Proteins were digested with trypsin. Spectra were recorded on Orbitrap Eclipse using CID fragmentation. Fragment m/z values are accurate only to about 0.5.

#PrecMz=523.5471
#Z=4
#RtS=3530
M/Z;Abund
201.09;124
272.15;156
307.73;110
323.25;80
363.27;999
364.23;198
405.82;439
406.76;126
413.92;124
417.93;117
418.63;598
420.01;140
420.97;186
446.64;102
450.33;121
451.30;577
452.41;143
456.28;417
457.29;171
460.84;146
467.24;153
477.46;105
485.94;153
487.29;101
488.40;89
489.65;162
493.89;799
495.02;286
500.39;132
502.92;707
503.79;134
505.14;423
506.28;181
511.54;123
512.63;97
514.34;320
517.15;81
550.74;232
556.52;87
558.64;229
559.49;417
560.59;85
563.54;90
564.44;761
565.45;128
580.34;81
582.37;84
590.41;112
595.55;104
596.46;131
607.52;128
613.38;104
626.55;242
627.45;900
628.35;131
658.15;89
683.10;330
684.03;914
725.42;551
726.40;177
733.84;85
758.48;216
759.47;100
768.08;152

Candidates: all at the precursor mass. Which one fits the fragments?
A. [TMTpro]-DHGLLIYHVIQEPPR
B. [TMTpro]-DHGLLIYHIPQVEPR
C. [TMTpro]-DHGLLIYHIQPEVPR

Pick B, [TMTpro]-DHGLLIYHIPQVEPR. Matched fragment ions of the b and y series: 19 for A, 24 for B and 21 for C.

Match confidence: secure
Fragment ions: 272.15 -> y2; 307.73 -> b3²⁺; 363.27 -> y6²⁺; 420.97 -> b5²⁺; 477.46 -> b6²⁺; 500.39 -> y4; 564.44 -> b12³⁺; 626.55 -> y10²⁺; 627.45 -> b8²⁺; 683.10 -> y11²⁺; 684.03 -> b9²⁺; 725.42 -> y6; 726.40 -> y6 M+1; 768.08 -> y13²⁺